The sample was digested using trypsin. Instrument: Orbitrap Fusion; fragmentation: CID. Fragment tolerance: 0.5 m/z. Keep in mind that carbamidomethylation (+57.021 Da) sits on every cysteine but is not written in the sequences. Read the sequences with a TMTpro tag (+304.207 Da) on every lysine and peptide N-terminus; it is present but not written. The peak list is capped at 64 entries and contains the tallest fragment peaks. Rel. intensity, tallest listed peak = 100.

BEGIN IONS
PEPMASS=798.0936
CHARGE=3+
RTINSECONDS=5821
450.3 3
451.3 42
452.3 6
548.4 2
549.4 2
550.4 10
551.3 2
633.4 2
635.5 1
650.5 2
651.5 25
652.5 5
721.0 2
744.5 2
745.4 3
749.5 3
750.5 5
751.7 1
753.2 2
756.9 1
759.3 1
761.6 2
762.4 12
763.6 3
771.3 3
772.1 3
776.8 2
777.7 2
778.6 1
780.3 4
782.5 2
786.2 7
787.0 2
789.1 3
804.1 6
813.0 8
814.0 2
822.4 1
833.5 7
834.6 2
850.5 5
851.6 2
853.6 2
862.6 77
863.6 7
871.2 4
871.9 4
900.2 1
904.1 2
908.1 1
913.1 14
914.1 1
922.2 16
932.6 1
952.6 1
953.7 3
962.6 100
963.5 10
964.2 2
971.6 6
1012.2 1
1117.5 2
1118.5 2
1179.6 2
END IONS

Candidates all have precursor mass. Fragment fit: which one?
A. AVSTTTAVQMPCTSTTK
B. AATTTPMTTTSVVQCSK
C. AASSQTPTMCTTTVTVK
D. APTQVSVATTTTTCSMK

Answer: C

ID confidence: 99%
Peak annotations: 451.3 is y1; 452.3 is y1 isotope; 550.4 is y2; 551.3 is y2 isotope; 651.5 is y3; 652.5 is y3 isotope; 721.0 is b11²⁺; 749.5 is b5; 750.5 is y4; 751.7 is y4 isotope; 762.4 is b12-H2O²⁺; 850.5 is b6; 862.6 is b14-H2O²⁺; 913.1 is b15-H2O²⁺; 922.2 is b15²⁺; 962.6 is b16-H2O²⁺; 971.6 is b16²⁺; 1179.6 is b9